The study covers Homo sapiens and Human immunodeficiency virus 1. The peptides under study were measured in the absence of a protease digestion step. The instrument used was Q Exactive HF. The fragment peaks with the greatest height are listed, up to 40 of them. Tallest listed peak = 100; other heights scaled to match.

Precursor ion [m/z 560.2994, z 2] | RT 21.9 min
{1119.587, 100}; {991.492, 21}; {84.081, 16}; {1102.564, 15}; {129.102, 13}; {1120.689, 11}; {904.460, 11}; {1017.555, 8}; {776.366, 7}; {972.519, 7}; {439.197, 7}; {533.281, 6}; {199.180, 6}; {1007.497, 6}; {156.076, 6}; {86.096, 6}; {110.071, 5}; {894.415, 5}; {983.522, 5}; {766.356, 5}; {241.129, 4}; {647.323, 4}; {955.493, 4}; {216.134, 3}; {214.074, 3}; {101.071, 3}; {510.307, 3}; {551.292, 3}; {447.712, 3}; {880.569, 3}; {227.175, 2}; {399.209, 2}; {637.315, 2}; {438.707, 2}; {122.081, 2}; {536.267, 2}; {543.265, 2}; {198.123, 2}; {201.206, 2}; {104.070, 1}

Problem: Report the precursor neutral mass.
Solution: 1118.584 Da, obtained as 2 × (m/z − 1.00728).

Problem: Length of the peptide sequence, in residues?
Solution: The peptide is 9 residues long.

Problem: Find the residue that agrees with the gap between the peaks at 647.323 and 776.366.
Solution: Between the peaks lies a gap of 129.043, matching glutamate (E), for which the residue mass is 129.043.

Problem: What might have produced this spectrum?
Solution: KSKENPRNF (99%)

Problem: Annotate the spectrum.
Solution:
ion	m/z
K-NH3 immonium	84.081
b2-H2O	198.123
b2	216.134
y4	533.281
p-H2O++	551.292
y5	647.323
y6	776.366
y7	904.460
y8	991.492
p	1119.587

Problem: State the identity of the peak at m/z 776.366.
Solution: You are looking at y6 at m/z 776.366, which corresponds to the last 6 residues (ENPRNF), charge 1+.